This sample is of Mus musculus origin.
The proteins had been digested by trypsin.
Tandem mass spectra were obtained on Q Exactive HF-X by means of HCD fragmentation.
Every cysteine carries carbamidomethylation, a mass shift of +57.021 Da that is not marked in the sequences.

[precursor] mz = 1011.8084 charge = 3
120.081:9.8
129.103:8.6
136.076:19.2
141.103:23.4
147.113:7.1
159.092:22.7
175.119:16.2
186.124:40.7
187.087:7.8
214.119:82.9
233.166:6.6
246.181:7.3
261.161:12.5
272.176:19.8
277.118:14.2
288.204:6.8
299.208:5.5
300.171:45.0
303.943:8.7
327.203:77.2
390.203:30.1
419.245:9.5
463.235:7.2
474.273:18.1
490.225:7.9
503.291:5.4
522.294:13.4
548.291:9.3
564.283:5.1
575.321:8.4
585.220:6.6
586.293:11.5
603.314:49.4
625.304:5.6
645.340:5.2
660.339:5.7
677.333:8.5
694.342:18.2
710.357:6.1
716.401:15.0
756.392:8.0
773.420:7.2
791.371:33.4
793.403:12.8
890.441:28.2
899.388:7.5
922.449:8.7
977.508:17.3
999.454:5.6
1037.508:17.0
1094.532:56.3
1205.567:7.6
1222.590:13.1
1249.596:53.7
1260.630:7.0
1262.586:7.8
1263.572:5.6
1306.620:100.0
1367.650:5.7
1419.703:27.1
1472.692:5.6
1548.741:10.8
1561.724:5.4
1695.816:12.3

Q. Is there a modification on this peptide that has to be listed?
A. No modification to report.

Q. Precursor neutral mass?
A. 3032.403 Da, calculated as (m/z − 1.00728) × 3.

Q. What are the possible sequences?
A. LWYTVDKAPDAWDYSQGFVNEEMIR - 0.99

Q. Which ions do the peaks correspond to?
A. imm(F) (120.081), imm(Y) (136.076), imm(W) (159.092), y1 (175.119), a2 (272.176), y2 (288.204), b2 (300.171), y3 (419.245), b3 (463.235), y4 (548.291), b4 (564.283), b10-H2O++ (586.293), b5-H2O (645.340), y5 (677.333), y6 (791.371), y7 (890.441), b8 (977.508), y8 (1037.508), y9 (1094.532), y10-NH3 (1205.567), y10 (1222.590), b11 (1260.630), y12 (1472.692), b13 (1561.724)
Likely also present: NVIFEIGPTEEVGDFEVK, 2+, precursor 1011.51. Ions: y1 (147.113), b2 (214.119), y2 (246.181), b3 (327.203), b4 (474.273), y4 (522.294), b5 (603.314), y6 (694.342), b6 (716.401), b7 (773.420), y8 (922.449), y11 (1249.596), y12 (1306.620), y13 (1419.703), y14 (1548.741), y15 (1695.816)